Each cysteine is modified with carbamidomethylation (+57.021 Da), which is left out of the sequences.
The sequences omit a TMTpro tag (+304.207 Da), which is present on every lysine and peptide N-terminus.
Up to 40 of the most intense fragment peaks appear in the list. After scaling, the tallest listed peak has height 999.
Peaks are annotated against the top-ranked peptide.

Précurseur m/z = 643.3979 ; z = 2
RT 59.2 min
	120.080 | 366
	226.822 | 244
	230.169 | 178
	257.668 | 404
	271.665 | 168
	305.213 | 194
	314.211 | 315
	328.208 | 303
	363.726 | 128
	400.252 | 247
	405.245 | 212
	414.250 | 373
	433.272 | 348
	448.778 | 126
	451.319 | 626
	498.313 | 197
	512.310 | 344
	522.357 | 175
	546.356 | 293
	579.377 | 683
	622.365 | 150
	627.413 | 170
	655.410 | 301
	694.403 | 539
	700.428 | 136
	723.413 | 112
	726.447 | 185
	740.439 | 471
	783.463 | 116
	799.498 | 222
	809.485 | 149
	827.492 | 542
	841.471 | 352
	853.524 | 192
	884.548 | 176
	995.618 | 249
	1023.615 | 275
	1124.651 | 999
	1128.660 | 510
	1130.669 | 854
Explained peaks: 740.439 -> y7 | 853.524 -> y8 +L | 433.272 -> b1 +Q | 546.356 -> b2 +L | 700.428 -> b4 +PG | 884.548 -> b6 +LA | 723.413 -> y7-NH3 | 305.213 -> intact tag
Suggested sequence: QLPGLAVQR, 0.90
Modifications: only the fixed ones; Mass error: -2.0 ppm; Neutral mass: 1284.781 Da

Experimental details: Digestion protease: trypsin. Instrument used: Orbitrap Fusion Lumos.